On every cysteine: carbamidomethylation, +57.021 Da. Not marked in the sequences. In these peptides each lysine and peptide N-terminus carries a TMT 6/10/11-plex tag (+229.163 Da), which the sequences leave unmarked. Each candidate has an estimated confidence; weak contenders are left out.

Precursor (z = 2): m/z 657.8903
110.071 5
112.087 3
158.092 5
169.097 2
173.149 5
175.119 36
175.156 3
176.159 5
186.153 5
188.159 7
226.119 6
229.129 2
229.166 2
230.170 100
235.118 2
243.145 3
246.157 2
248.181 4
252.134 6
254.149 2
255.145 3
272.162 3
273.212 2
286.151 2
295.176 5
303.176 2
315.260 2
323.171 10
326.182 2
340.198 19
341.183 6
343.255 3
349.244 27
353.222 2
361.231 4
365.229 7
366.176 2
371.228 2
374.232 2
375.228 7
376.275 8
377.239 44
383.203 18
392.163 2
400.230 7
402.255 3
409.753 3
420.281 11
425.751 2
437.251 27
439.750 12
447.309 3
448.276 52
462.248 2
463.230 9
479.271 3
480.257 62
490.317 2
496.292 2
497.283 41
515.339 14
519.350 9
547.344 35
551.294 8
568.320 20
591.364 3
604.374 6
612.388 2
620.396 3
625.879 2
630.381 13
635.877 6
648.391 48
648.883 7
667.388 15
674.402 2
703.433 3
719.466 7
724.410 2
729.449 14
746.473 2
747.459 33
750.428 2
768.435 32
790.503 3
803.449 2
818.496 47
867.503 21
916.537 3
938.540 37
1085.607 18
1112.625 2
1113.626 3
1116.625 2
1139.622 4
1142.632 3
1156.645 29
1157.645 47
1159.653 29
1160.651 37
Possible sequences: {"FAVTVAPPGAR": "confident"}
PTMs: only the fixed ones | Monoisotopic mass: 1313.7659 Da | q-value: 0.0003 | Precursor neutral mass: 1313.766 Da | Termini: one end was not made by the enzyme
Ion assignments:
  112.09 imm(R-NH3)
  158.09 y1-NH3
  169.10 int. AP
  175.12 y1
  226.12 int. PGA
  229.13 y2-NH3
  230.17 whole tag
  246.16 y2
  252.13 int. PPG
  254.15 int. AVT-H2O
  272.16 int. AVT
  286.15 y3-NH3
  303.18 y3
  323.17 int. APPG
  349.24 a1
  371.23 int. AVTV
  377.24 b1
  383.20 y4-NH3
  400.23 y4
  420.28 a2
  448.28 b2
  480.26 y5-NH3
  497.28 y5
  519.35 a3
  547.34 b3
  551.29 y6-NH3
  568.32 y6
  620.40 a4
  630.38 b4-H2O
  648.39 b4
  648.88 p-H2O^2+
  667.39 y7
  719.47 a5
  729.45 b5-H2O
  747.46 b5
  750.43 y8-H2O
  768.44 y8
  790.50 a6
  818.50 b6
  867.50 y9
  938.54 y10

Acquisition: Organisms in this study: Homo sapiens and Mus musculus. Sample conditions: method: TMT isobaric labelling, high pH reversed-phase fractionation, nanoLC-MS/MS DDA; fraction: fraction 3. The proteins underwent trypsin digestion. Fragmentation = HCD.